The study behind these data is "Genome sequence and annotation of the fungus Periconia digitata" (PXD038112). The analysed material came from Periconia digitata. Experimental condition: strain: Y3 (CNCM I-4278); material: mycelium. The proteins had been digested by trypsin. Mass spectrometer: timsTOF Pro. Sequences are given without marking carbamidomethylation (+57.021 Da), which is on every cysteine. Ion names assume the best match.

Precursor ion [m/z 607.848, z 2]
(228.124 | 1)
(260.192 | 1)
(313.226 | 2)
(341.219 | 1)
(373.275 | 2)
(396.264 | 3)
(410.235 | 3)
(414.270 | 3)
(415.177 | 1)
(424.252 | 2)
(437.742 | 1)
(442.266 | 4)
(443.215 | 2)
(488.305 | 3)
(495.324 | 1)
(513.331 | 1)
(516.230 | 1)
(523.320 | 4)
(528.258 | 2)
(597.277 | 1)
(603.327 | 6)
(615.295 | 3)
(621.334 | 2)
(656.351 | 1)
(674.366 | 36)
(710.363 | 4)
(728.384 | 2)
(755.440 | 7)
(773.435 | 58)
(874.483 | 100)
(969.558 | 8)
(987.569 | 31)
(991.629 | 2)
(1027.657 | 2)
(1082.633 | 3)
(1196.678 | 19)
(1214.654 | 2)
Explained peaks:
  260.19 y2 +LK
  373.28 y3 +L
  488.31 y4 +D
  603.33 y5 +D
  674.37 y6 +A
  773.44 y7 +V
  874.48 y8 +T
  437.74 y8++
  987.57 y9 +L
  341.22 b4
  442.27 b5 +T
  656.35 y6-H2O
  755.44 y7-H2O
  969.56 y9-H2O
  1082.63 y10-H2O
  424.25 b5-H2O
  523.32 b6-H2O
  414.27 a5
  415.18 int. ADDL
Best candidate: GGILTVADDLLK - confident
PTMs: none | Calculated monoisotopic mass: 1213.6918 Da | Bonds covered: 8 of 11 | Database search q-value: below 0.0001 | Protein match: Stress response protein NST1 (PDIGIT_LOCUS13417, A0A9W4USC9) | Species: Periconia digitata | Observed mass: 1213.681 Da